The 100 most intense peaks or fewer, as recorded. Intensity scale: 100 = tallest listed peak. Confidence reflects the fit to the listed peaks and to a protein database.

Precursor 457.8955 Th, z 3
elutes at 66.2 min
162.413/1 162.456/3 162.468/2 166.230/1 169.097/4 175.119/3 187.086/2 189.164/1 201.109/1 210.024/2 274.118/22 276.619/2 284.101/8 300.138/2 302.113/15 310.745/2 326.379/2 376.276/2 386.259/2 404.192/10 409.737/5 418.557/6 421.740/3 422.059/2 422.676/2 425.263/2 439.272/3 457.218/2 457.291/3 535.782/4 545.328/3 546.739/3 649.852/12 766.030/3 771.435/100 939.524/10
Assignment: DWMPAPEEIKR
Match confidence: 0.99
PTMs: none
Elemental formula: C61H94N16O18S
Error: -0.4 ppm
Intensity explained: 69%
Backbone bonds with an ion: 5 of 10
From protein: PAXIP1-associated glutamate-rich protein 1 (pagr1, A0A6P6L3B8)
Position in protein: 102-112
Neutral mass: 1370.665 Da
Residues whose order the peaks leave open: D1-W2, P6-K10
Fragment assignments:
169.10,int(PA)
175.12,y1
274.12,a2
284.10,b2-H2O
300.14,int(MPA)
302.11,b2
421.74,y7 2+
535.78,y9 2+
771.44,y6
939.52,y8

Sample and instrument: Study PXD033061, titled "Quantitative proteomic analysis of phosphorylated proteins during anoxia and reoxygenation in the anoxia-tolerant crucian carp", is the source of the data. Sample organism: Carassius carassius. Sample details: material: brain; extract: phosphopeptides (TiO2 enrichment). Proteins were subjected to digestion with trypsin. Measurements were performed with Q Exactive as the instrument.